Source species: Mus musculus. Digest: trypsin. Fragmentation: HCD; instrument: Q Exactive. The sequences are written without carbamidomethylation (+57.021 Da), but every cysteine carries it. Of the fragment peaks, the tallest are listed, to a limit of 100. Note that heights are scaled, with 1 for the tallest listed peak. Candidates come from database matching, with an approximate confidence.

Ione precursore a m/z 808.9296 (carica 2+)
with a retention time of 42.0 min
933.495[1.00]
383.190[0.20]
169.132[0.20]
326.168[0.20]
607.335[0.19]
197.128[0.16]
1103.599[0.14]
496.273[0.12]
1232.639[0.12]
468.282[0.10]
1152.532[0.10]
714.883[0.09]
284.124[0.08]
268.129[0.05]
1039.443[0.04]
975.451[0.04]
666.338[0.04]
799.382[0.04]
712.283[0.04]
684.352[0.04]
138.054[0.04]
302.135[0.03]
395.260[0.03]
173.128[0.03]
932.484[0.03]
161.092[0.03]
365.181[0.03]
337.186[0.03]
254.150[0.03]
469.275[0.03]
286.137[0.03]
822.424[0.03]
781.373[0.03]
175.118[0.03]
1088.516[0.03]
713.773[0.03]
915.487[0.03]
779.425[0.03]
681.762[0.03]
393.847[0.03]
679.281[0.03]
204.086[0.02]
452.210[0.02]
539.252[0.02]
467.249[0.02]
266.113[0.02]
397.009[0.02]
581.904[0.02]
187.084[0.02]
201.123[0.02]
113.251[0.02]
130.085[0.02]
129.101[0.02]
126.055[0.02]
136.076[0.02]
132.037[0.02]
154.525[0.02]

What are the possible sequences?
TSPVEGLPGTAPDLEK(+6), confident, 99%

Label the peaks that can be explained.
395.260: y3, 607.335: y5, 779.425: y7, 933.495: y9, 467.249: y9 2+, 1103.599: y11, 1232.639: y12, 714.883: y14 2+, 286.137: b3, 684.352: b7, 915.487: y9-H2O, 268.129: b3-H2O, 666.338: b7-H2O, 161.092: a2, 169.132: internal PV-CO, 197.128: internal PV, 284.124: internal APD, 326.168: internal PVE, 383.190: internal PVEG, 496.273: internal PVEGL

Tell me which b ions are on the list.
b3 and b7.

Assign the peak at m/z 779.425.
The peak at m/z 779.425 is assigned to y7, which represents the last 7 residues (TAPDLEK), charge 1+.

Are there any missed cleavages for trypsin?
Missed cleavages: none.